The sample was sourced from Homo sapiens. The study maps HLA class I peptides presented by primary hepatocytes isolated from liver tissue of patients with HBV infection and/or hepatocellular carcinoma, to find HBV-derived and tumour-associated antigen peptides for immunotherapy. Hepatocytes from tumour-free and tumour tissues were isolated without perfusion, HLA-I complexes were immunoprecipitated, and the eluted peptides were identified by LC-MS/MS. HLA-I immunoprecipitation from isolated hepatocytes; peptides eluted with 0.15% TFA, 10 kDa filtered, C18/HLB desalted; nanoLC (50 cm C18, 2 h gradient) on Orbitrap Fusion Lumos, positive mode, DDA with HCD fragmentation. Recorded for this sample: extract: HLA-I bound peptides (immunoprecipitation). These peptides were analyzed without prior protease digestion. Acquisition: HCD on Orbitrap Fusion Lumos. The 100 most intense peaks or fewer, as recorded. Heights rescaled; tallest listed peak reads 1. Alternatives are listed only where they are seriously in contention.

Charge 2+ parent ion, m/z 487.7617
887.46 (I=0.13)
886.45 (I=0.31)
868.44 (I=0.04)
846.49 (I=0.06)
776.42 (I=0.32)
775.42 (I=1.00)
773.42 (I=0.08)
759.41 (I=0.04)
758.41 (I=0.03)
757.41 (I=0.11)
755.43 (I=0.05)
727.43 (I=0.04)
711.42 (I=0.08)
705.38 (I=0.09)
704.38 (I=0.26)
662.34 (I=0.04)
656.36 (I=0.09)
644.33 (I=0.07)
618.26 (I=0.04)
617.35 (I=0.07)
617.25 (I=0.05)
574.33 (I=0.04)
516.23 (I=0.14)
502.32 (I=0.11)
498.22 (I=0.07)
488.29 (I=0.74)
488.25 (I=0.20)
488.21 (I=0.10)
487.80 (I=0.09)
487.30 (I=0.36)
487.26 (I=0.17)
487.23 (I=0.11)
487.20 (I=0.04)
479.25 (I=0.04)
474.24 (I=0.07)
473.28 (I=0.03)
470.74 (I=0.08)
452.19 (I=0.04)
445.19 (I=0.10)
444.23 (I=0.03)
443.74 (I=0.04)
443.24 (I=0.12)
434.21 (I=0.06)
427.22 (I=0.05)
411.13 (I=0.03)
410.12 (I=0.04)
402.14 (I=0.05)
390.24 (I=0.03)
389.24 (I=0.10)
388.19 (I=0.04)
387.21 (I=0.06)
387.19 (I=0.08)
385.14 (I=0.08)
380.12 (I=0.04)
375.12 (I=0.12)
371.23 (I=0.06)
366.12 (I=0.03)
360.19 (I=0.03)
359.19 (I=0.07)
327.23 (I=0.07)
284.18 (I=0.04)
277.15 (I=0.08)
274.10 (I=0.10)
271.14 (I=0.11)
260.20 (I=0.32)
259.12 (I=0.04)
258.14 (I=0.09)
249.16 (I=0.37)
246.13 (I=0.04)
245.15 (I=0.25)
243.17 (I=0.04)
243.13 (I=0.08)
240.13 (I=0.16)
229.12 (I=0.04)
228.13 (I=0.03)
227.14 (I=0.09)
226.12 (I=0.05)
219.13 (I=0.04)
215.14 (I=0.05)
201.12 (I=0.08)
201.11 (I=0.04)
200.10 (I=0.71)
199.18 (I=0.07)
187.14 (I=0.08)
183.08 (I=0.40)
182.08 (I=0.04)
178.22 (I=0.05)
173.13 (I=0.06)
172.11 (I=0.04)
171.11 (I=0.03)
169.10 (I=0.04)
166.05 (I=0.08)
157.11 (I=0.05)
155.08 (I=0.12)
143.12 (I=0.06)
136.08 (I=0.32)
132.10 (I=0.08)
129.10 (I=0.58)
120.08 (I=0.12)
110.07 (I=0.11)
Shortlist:
1. AQASDLEKI, near certain, 99%
Elemental formula: C41H71N11O16
Intensity explained: 41%
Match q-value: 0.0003
From protein: Transaldolase (TALDO1, P37837)
Residues: 279-287
Organism: Homo sapiens
Peak assignments:
132.10 → y1
260.20 → y2
389.24 → y3
502.32 → y4
617.35 → y5
704.38 → y6
775.42 → y7
200.10 → b2
271.14 → b3
243.17 → y2-NH3
371.23 → y3-H2O
757.41 → y7-H2O
886.45 → y8-NH3
443.24 → y8-H2O++
183.08 → b2-NH3
172.11 → a2
479.25 → precursor-NH3++
274.10 → internal ASD
387.19 → internal ASDL
445.19 → internal SDLE
201.11 → b2 isotope
388.19 → internal ASDL isotope
390.24 → y3 isotope
443.74 → y8-H2O++ isotope
705.38 → y6 isotope
758.41 → y7-H2O isotope
776.42 → y7 isotope
887.46 → y8-NH3 isotope